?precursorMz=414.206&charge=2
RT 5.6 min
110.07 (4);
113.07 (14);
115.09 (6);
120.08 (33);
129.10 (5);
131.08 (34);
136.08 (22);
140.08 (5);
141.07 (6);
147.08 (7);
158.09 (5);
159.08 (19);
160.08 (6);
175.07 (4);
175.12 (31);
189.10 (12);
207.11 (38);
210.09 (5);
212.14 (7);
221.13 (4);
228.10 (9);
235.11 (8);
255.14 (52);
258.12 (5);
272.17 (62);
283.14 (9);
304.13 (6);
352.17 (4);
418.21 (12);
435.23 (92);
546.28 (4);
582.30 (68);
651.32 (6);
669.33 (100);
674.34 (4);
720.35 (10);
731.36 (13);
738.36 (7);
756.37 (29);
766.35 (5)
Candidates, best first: {"ASSFYPR": "99%"}
Molecular formula: C38H54N10O11
Theoretical neutral mass: 826.3974 Da
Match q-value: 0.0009
Residues whose order the peaks leave open: none
Assigned peaks:
y1 175.12
y2 272.17
y3 435.23
y4 582.30
y5 669.33
y6 756.37
b2 159.08
y1-NH3 158.09
y2-NH3 255.14
y3-NH3 418.21
y4-NH3^2+ 283.14
y5-H2O 651.32
y6-H2O 738.36
b2-H2O 141.07
b3-H2O 228.10
a2 131.08
int SS-CO 147.08
int SS 175.07
int SF-CO 207.11
int SF 235.11
Imm-F 120.08
Imm-Y 136.08

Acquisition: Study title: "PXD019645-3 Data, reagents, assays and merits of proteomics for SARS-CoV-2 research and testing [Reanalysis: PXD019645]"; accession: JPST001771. Digestion protease: trypsin. For these measurements the instrument was Orbitrap Fusion Lumos.